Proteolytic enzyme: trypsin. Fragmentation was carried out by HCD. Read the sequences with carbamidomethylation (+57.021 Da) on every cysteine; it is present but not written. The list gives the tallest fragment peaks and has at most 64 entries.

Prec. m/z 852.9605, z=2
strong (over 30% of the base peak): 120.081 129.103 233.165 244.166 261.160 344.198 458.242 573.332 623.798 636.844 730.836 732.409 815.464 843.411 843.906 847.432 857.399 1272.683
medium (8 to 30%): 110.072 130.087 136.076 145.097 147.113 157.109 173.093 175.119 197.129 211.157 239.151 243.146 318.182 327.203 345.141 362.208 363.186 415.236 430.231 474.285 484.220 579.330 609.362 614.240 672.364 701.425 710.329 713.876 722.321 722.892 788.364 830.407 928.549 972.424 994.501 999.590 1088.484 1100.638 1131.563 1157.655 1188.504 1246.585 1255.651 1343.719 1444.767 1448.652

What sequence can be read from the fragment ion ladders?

Precursor: m/z 852.9605; charge: 2+; neutral mass: 1703.906 Da.

The y series goes from the C-terminus, and its starting value is water plus a proton (19.018):
y1 147.113: +128.095 = K
y3 363.186: +216.073 = possibly D + T, or E + S (order not shown)
y5 573.332: +210.146 = possibly L/I + P (order not shown)
y6 701.425: +128.093 = K
y7 815.464: +114.039 = N
y8 928.549: +113.085 = L/I
y9 999.590: +71.041 = A
y10 1100.638: +101.048 = T
y11 1157.655: +57.017 = G
y12 1272.683: +115.028 = D
y13 1343.719: +71.036 = A
y14 1444.767: +101.048 = T
Remaining mass between the last y ion and MH+: 260.15 = possibly F + L/I (order not shown)

b-ion ladder, read starting at the N-terminus, from a single proton (1.007):
b2 261.160: +260.153 = possibly F + L/I (order not shown)
b3 362.208: +101.048 = T

These singly charged ions give only part of the sequence: (260.153 Da)TADGTALNK(210.146 Da)(216.073 Da)K. Each L may be isoleucine.

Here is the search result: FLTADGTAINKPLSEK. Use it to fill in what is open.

260.153 Da is FL, whose residues add up to 260.152.
210.146 Da is PL, whose residues add up to 210.137.
216.073 Da is SE, whose residues add up to 216.075.
The peptide's calculated mass is 1703.909 Da.

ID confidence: firm
Fragment matches: 147.11 y1, 363.19 y3, 573.33 y5, 701.43 y6, 815.46 y7, 928.55 y8, 999.59 y9, 1100.64 y10, 1157.66 y11, 579.33 y11++, 1272.68 y12, 636.84 y12++, 1343.72 y13, 672.36 y13++, 1444.77 y14, 722.89 y14++, 261.16 b2, 362.21 b3, 129.10 y1-H2O, 130.09 y1-NH3, 1255.65 y12-NH3, 713.88 y14-H2O++, 344.20 b3-H2O, 415.24 b4-H2O, 233.17 a2, 145.10 int TA-CO, 173.09 int TA, 243.15 int NK, 345.14 int TADG, 120.08 imm(F)